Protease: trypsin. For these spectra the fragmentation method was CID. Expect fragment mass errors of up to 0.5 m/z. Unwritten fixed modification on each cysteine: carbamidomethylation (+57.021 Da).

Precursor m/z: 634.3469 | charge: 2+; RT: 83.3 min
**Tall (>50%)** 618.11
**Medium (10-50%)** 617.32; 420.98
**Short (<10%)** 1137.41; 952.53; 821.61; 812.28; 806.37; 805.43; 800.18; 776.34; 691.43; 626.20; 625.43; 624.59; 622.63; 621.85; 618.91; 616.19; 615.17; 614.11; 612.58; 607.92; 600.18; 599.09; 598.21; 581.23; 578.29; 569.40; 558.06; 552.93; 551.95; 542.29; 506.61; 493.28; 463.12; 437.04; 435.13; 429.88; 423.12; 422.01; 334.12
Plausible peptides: {"LAMFGLEFLAR": "95%"}
Formula: C60H94N14O14S
Calculated monoisotopic mass: 1266.6795 Da
Bond coverage: 1 of 10
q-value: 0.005
Measured neutral mass: 1266.679 Da
What each peak is:
463.12  b4
615.17  b6-18
616.19  b6-17
617.32  y5-18
625.43  parent-18^2